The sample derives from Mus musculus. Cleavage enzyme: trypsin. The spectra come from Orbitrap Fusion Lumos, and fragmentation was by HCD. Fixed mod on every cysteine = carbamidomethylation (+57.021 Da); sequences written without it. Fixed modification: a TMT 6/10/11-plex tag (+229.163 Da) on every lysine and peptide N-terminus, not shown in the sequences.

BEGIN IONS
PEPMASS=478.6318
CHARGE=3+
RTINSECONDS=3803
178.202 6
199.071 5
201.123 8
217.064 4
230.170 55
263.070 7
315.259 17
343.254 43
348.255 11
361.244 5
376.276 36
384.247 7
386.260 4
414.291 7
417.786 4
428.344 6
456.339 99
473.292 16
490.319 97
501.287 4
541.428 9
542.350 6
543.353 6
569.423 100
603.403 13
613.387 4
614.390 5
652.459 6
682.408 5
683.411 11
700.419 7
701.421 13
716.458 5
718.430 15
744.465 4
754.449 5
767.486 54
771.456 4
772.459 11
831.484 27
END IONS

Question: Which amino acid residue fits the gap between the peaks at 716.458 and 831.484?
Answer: The distance between the peaks is 115.026, which fits the residue mass of aspartate (D), 115.027.

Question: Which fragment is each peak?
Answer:
569.423  b3
456.339  b2
490.319  y2
230.170  cleaved tag
767.486  b5-CH4SO
343.254  b1
376.276  y1
831.484  b5
315.259  a1
473.292  y2-NH3
718.430  y4
603.403  y3
541.428  a3
263.070  internal M[+15.9949]D
700.419  y4-H2O
652.459  b4-CH4SO
428.344  a2
716.458  b4

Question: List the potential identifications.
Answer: ILLM[+15.9949]DLNK
Chance of being right: 99%
Not ruled out: none close

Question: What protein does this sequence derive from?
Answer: Serum paraoxonase/arylesterase 1 (Pon1, P52430), residues 85 to 92.

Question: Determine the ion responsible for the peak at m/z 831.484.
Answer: Peak m/z 831.484 -> b5: the first 5 residues (ILLMD), charge 1+.